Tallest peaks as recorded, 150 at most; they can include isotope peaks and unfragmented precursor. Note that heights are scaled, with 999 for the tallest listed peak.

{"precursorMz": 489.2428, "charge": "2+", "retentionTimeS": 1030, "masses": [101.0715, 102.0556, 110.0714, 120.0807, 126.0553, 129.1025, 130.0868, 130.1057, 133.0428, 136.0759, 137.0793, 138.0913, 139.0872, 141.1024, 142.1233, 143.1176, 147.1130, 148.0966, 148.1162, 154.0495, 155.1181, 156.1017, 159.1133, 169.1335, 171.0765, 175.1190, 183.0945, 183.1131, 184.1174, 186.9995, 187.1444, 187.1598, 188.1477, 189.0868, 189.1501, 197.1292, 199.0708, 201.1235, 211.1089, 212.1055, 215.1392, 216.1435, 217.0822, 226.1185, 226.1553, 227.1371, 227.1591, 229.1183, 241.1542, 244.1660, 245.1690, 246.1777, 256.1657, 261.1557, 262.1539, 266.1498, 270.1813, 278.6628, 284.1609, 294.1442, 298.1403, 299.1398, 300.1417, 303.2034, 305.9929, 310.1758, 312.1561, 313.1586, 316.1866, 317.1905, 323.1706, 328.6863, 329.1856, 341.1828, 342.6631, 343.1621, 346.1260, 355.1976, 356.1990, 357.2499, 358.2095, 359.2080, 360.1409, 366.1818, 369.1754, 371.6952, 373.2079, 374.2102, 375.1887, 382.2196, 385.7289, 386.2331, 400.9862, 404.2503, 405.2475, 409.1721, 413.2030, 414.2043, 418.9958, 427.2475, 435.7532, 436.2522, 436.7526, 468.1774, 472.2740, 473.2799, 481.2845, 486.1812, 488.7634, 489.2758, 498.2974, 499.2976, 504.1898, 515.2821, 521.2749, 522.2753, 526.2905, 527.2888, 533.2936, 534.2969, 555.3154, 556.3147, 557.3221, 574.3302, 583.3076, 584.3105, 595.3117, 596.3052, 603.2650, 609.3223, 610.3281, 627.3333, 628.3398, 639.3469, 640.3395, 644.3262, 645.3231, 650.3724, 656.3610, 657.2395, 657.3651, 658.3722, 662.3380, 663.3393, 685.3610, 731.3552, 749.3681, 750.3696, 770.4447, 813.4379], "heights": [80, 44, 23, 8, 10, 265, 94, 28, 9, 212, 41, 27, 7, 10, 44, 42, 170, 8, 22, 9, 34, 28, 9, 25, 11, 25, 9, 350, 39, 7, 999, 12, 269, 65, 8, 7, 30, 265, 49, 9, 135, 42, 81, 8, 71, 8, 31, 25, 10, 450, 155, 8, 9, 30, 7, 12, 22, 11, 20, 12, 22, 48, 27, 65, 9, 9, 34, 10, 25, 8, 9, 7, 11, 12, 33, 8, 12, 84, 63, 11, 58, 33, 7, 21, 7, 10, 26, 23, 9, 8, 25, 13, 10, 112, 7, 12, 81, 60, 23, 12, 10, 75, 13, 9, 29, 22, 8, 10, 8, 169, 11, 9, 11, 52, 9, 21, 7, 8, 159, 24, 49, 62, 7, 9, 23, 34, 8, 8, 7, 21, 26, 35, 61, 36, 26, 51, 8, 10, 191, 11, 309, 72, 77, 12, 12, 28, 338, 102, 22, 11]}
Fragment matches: 147.1130: y1; 303.2034: y3; 404.2503: y4; 533.2936: y5; 662.3380: y6; 749.3681: y7; 375.1887: y7^2; 229.1183: b2; 129.1025: y1-H2O; 130.0868: y1-NH3; 515.2821: y5-H2O; 644.3262: y6-H2O; 731.3552: y7-H2O; 366.1818: y7-H2O^2; 211.1089: b2-H2O; 298.1403: b3-H2O; 102.0556: a1; 201.1235: a2; 346.1260: int(SEE); 360.1409: int(EET); 130.1057: y1-H2O M+1; 148.1162: y1 M+1; 534.2969: y5 M+1; 663.3393: y6 M+1; 750.3696: y7 M+1
Candidate: EVSEETGVK
Probability: 99%
Modified residues: none
Calculated mass: 976.4713 Da
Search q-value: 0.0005
Species: Clostridioides difficile
Observed mass: 976.471 Da

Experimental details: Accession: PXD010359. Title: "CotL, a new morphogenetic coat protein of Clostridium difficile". organism=Clostridioides difficile 630. Recorded for this sample: strain: 630; material: spores; extract: total spore proteins, urea 8 M. Digestion enzyme: trypsin. Instrument used: Q Exactive HF. Fragmentation used: HCD.